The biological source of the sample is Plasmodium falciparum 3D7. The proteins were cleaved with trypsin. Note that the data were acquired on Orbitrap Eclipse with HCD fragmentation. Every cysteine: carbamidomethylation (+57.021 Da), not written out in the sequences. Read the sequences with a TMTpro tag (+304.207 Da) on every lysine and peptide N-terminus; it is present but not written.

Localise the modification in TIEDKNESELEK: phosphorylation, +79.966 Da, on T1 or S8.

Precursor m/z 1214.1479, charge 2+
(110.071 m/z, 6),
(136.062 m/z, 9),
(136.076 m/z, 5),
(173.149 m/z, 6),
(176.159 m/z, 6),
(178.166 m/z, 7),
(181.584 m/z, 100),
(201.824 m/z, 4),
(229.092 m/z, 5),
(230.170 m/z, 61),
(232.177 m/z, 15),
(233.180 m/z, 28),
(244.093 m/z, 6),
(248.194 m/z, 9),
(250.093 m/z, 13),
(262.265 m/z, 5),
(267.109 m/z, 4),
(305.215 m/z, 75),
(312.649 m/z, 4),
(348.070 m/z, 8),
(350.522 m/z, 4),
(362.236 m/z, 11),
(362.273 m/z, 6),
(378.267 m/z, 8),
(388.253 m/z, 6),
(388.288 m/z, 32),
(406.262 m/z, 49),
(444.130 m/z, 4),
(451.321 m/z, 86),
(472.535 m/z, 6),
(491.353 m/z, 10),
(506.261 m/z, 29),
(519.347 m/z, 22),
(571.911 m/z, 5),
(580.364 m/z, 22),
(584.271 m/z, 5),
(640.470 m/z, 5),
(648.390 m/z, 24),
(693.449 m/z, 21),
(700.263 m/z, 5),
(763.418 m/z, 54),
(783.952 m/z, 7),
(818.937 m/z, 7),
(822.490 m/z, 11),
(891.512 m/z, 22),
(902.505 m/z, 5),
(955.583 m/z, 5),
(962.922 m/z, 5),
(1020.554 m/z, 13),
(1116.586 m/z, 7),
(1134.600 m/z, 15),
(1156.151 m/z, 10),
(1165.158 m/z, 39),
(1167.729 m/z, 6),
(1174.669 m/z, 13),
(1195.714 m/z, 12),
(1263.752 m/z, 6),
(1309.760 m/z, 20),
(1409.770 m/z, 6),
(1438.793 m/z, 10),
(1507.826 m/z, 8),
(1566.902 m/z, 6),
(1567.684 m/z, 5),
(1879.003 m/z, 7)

The evidence from b1 at 406.262, b3 at 648.390 and b4 at 763.418 fits S8 and not T1. S8 carries the modification: TIEDKNES[+79.9663]ELEK.

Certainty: 0.99
Interpreted peaks: y1 = 451.321; cleaved tag = 305.215; b4 = 763.418; b1 = 406.262; parent-H3PO4^2+ = 1165.158; b3 = 648.390; y5-H3PO4 = 891.512; y2 = 580.364; b2 = 519.347; y3 = 693.449; b6 = 1309.760; y7-H3PO4 = 1134.600; y6-H3PO4 = 1020.554; b5 = 1195.714; y4 = 822.490; a2 = 491.353; b7 = 1438.793; b8-H3PO4 = 1507.826; a1 = 378.267; b9-H3PO4^2+ = 818.937; b11-H3PO4 = 1879.003; y8-H3PO4^2+ = 783.952; y8-H3PO4 = 1566.902; internal-NE = 244.093; a5 = 1167.729